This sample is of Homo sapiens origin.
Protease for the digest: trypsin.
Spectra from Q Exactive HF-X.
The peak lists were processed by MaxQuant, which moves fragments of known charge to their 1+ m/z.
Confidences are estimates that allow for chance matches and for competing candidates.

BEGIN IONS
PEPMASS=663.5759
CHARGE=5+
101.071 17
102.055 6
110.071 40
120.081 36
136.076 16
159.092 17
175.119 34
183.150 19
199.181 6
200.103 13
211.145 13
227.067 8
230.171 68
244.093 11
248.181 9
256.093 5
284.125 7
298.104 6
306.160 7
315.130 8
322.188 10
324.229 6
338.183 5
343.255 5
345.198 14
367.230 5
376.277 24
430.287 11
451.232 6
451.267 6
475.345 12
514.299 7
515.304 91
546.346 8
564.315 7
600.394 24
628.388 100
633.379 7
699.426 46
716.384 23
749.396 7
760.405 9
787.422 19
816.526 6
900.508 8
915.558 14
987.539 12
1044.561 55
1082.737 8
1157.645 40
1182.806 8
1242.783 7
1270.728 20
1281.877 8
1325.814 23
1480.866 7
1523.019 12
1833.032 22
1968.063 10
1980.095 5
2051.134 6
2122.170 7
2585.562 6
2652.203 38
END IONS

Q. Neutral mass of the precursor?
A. Mass (neutral) 3312.843 Da, computed as (m/z − 1.00728) × 5.

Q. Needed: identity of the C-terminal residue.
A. Arginine, written R.

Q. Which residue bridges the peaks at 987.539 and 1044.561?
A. The gap amounts to 57.022; the matching residue is glycine (G) at residue mass 57.021.

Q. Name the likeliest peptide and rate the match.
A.
1. (tmt)-DLGLAQDSATSTK(tmt)SPILLGSLAHQIYR, almost certain

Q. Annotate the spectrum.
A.
101.07	immonium Q
110.07	immonium H
136.08	immonium Y
175.12	y1
183.15	internal PI-CO
200.10	internal AQ
211.15	internal PI
230.17	tag ion
244.09	internal QD
315.13	internal AQD
322.19	internal LAH
324.23	internal PIL
338.18	y2
345.20	b1
430.29	a2
451.27	y3
515.30	b3
546.35	internal STK(tmt)
600.39	a4
628.39	b4
633.38	internal STK(tmt)S
699.43	b5
716.38	y5
787.42	y6
900.51	y7
987.54	y8
1044.56	y9
1157.65	y10
1270.73	y11
1480.87	y13

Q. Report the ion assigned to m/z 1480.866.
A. That's y13 at m/z 1480.866, in other words the last 13 residues (PILLGSLAHQIYR), charge 1+.

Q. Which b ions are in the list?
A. b1, b3, b4 and b5.

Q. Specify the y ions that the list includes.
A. y1, y2, y3, y5, y6, y7, y8, y9, y10, y11 and y13.